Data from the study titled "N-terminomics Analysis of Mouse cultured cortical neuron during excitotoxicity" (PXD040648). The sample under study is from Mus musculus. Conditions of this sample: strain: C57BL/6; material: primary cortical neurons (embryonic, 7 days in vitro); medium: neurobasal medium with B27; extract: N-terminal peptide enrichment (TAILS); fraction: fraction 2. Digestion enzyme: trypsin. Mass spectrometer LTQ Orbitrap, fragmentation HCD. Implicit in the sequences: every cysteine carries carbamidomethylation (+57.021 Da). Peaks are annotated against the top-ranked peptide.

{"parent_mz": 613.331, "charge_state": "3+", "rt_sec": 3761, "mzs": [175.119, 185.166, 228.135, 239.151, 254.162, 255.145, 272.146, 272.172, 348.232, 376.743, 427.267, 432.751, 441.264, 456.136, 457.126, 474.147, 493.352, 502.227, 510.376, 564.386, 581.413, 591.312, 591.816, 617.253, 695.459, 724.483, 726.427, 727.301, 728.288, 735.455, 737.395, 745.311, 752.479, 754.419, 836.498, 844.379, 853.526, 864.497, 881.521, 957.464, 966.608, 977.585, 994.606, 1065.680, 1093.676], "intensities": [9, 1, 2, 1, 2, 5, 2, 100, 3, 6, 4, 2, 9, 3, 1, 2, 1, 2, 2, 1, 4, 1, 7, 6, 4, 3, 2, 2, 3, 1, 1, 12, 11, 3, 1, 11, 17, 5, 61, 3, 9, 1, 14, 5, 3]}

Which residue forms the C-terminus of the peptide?
That is arginine (R).

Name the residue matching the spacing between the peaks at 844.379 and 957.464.
Subtraction gives 113.085, which matches the residue mass of leucine or isoleucine (L/I) (113.084).

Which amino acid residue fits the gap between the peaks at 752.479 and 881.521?
Spacing 129.042 -> glutamate (E), residue mass 129.043.

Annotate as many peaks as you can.
| m/z | ion |
|---|---|
| 175.119 | y1 |
| 228.135 | int VQ |
| 254.162 | y2-H2O |
| 255.145 | y2-NH3 |
| 272.172 | y2 |
| 348.232 | b6^2 |
| 376.743 | b7^2 |
| 432.751 | b8-NH3^2 |
| 441.264 | b8^2 |
| 474.147 | int QDDD |
| 493.352 | b4-NH3 |
| 502.227 | y4 |
| 510.376 | b4 |
| 564.386 | b5-NH3 |
| 581.413 | b5 |
| 617.253 | y5 |
| 695.459 | b6 |
| 724.483 | a7 |
| 727.301 | y6-H2O |
| 728.288 | y6-NH3 |
| 735.455 | b7-NH3 |
| 745.311 | y6 |
| 752.479 | b7 |
| 844.379 | y7 |
| 853.526 | a8 |
| 864.497 | b8-NH3 |
| 881.521 | b8 |
| 957.464 | y8 |
| 966.608 | a9 |
| 977.585 | b9-NH3 |
| 994.606 | b9 |
| 1065.680 | a10 |
| 1093.676 | b10 |

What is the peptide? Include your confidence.
(+28.03)-VRILANGEIVQDDDPR
Posterior probability: 90%
Other contenders: -